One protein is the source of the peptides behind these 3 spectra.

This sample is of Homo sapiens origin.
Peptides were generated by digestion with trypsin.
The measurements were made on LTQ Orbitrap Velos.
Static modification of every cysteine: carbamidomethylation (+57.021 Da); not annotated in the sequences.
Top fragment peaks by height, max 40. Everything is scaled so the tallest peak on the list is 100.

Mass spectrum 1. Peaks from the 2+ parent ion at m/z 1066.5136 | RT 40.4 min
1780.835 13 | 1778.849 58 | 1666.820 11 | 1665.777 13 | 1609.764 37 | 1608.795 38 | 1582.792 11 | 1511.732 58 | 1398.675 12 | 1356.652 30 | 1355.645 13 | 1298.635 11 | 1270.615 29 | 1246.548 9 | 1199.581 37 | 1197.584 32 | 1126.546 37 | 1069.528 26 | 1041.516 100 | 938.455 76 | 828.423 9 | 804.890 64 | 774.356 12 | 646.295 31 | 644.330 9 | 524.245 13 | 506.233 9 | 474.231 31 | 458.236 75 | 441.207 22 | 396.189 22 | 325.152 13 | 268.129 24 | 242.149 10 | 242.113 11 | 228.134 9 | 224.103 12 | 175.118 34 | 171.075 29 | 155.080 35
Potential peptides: {"GAAGPP(ox)GPP(ox)GAAGTPGLQGMPGER": "strong"}
Peaks accounted for:
155.080  GP internal
171.075  P(ox)G internal
175.118  y1
242.113  P(ox)GA internal
242.149  LQ internal
268.129  GPP(ox) internal
325.152  GPP(ox)G internal
441.207  y4-NH3
458.236  y4
506.233  b7-H2O
524.245  b7
646.295  y6
774.356  y7
804.890  y17++
938.455  y20++
1041.516  y10
1199.581  y12
1270.615  y13
1398.675  y15
1511.732  y16
1608.795  y17
1665.777  y18
1778.849  y19

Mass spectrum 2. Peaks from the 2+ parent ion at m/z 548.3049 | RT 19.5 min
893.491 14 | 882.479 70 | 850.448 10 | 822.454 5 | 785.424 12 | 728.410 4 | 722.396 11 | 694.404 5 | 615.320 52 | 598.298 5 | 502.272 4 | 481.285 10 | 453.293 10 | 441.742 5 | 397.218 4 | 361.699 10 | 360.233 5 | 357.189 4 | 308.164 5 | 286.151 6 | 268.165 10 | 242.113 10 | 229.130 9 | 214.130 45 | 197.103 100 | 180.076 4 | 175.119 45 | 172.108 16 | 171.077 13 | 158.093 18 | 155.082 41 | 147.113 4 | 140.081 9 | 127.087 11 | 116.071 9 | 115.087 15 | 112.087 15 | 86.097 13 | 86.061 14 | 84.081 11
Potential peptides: {"GRPGLP(ox)GAAGAR": "strong"}
Peaks accounted for:
86.097  imm. L/I
112.087  imm. R-NH3
127.087  PG-CO internal
155.082  PG internal
158.093  y1-NH3
171.077  P(ox)G internal
175.119  y1
197.103  b2-NH3
214.130  b2
229.130  y2-NH3
242.113  P(ox)GA internal
268.165  PGL internal
286.151  y3-NH3
308.164  y7++
357.189  y4-NH3
361.699  b8++
397.218  b9++
441.742  y10++
453.293  a5
481.285  b5
502.272  y6
598.298  y7-NH3
615.320  y7
722.396  b8
728.410  y8
785.424  y9
822.454  a10
850.448  b10
882.479  y10

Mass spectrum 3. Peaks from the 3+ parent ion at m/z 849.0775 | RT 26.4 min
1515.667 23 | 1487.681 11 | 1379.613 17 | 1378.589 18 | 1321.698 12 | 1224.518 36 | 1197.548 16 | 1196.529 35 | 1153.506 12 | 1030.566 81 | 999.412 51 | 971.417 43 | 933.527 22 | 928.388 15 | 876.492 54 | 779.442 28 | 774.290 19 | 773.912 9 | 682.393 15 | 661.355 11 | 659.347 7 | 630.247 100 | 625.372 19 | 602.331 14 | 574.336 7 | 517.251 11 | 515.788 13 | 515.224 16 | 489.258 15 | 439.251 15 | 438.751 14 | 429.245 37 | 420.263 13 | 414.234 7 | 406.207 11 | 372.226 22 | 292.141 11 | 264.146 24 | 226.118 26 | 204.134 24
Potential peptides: {"GDRGEN(deam)GSPGAPGAPGHPGPPGPVGPAGK": "very strong"}
Peaks accounted for:
204.134  y2
226.118  PGA internal
292.141  PGH internal
372.226  y4
406.207  PGPPG internal
429.245  y5
438.751  y10++
439.251  y10++ isotope
515.224  b5
515.788  y12++
517.251  PGAPGH internal
625.372  y7
630.247  b6
661.355  y15++
682.393  y8
773.912  y18++
774.290  b8
779.442  y9
876.492  y10
928.388  b10
933.527  y11
971.417  a11
999.412  b11
1030.566  y12
1153.506  b13
1196.529  a14
1224.518  b14
1321.698  y15
1378.589  b16
1515.667  b17

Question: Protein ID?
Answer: Collagen alpha-1(III) chain (COL3A1, P02461).

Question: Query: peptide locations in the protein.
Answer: GRPGLPGAAGAR (309-320), GAAGPPGPPGAAGTPGLQGMPGER (708-731), GDRGENGSPGAPGAPGHPGPPGPVGPAGK (1032-1060).

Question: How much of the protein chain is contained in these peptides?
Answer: Of 1466 residues, they cover 65 (4%).